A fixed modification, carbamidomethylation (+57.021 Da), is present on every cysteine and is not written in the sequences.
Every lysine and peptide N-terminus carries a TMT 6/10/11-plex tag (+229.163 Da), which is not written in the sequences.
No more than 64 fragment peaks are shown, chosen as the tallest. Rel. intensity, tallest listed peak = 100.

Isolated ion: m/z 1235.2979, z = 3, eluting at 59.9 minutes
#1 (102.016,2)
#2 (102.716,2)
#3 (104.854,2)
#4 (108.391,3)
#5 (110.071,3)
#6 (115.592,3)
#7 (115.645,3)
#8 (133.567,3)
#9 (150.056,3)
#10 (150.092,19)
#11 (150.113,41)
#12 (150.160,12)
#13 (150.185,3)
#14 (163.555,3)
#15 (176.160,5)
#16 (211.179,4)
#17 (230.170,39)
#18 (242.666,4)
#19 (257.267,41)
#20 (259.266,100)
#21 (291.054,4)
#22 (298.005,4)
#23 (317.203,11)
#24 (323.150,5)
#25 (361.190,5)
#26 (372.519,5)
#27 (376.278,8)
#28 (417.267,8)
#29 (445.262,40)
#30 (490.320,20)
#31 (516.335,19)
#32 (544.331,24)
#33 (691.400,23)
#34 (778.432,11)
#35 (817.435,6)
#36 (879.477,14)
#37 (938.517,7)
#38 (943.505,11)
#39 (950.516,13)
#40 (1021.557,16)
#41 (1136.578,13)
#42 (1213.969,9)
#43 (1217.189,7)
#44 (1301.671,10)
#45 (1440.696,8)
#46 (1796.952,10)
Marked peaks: y1 +K = 376.28, y2 +N = 490.32, b1 +S = 317.20, b2 +Q = 445.26, b3 +V = 544.33, b4 +F = 691.40, b5 +S = 778.43, b6 +T = 879.48, b7 +A = 950.52, b8 +A = 1021.56, b9 +D = 1136.58, y7-CH4SO = 943.51, a2 = 417.27, a3 = 516.34, p-CH4SO+++ = 1213.97, imm(H) = 110.07, whole tag = 230.17
Best hit: SQVFSTAADNQTAVDIHVLQGERPM(+15.99)SADNK
Confidence in the match: 90%
Monoisotopic mass: 3702.8677 Da
Mass error: +1.1 ppm
Share of listed intensity explained: 46%
Bond coverage: 11 of 29
From protein: Chaperone protein DnaK (dnaK, P17820)
Location: 393-422
Species: Bacillus subtilis
Order not fixed by the main ion series: N10-D28

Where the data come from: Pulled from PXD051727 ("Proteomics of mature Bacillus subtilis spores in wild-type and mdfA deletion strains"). Sampled organism(s): Bacillus subtilis PY79. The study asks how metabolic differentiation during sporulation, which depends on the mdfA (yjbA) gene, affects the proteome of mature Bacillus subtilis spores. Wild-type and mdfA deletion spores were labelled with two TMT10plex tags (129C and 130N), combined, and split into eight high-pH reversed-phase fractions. Sample details: strain: PY79; material: mature spores; extract: high pH reversed-phase peptide fraction; fraction: 4. Proteins were proteolysed with trypsin. Acquisition instrument: Orbitrap Fusion.